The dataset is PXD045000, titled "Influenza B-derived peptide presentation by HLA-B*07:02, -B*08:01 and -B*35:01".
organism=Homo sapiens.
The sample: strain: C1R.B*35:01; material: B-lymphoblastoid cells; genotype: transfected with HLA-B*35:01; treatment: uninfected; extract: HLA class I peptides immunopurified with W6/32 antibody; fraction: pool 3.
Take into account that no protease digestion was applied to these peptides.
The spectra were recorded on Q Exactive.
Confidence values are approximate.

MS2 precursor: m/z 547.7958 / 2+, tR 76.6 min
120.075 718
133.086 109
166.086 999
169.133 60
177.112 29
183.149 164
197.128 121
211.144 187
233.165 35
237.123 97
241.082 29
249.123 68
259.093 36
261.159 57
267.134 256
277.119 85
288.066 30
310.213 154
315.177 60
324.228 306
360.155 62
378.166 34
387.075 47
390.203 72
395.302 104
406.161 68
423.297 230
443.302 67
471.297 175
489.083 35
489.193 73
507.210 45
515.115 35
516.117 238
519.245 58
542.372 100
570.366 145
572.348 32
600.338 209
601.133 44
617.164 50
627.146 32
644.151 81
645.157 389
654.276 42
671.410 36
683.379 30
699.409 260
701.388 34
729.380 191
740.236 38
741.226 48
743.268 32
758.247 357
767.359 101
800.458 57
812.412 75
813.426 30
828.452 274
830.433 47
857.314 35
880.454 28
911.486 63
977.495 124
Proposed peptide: VPILFEETF
Confidence: firm, 99%
PTMs: none
Intensity explained: 55%
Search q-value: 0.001
Taxon: Homo sapiens
Measured neutral mass: 1093.577 Da
Labelled peaks: 166.086 -> y1, 324.228 -> int PIL, 828.452 -> b7, 699.409 -> b6, 267.134 -> y2, 423.297 -> b4, 600.338 -> int PILFE, 729.380 -> int PILFEE, 471.297 -> int PILF, 310.213 -> b3, 570.366 -> b5, 977.495 -> y8-H2O, 197.128 -> b2, 395.302 -> a4, 767.359 -> y6-H2O, 542.372 -> a5, 390.203 -> int LFE, 249.123 -> y2-H2O, 406.161 -> int FEE, 911.486 -> b8-H2O, 169.133 -> a2, 519.245 -> int LFEE, 800.458 -> a7, 507.210 -> y4-H2O, 654.276 -> y5-H2O, 671.410 -> a6, 378.166 -> y3-H2O, 880.454 -> y7-H2O